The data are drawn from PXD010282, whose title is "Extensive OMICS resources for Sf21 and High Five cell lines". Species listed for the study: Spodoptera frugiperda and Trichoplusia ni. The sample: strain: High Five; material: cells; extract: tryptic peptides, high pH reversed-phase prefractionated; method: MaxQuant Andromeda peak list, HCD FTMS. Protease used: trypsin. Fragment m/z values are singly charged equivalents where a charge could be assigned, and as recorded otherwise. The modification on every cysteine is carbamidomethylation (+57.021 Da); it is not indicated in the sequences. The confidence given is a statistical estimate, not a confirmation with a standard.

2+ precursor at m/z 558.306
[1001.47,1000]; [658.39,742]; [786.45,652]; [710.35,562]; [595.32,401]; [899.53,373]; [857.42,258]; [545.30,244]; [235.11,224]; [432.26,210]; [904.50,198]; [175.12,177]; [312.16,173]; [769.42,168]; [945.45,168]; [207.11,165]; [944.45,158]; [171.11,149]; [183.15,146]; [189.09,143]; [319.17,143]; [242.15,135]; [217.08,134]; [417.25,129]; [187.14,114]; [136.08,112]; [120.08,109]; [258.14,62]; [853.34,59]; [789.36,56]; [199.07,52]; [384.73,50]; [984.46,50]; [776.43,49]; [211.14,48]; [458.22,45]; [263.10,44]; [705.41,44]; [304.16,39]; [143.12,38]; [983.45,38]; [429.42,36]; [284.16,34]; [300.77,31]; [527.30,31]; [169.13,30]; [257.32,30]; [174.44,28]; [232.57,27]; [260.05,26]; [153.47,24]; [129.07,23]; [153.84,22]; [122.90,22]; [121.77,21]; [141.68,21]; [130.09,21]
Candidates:
#1 DTLQLQLER (prob. 0.99)
Mods: none | Molecular formula: C47H82N14O17 | Calculated mass: 1114.5982 Da | Cleavages seen: 7 of 8 | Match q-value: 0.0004 | Source protein: Mitotic spindle assembly checkpoint protein MAD1 (LOC113504159, A0A7E5WPQ0) | Precursor neutral mass: 1114.597 Da | Residues the ladder does not order: D1-T2
Annotation: y1 = 175.12; a2 = 189.09; b2-H2O = 199.07; b2 = 217.08; y2 = 304.16; b3-H2O = 312.16; y6-H2O++ = 384.73; y3 = 417.25; b4 = 458.22; y4-H2O = 527.30; y4 = 545.30; y5 = 658.39; y6-NH3 = 769.42; y6 = 786.45; y7 = 899.53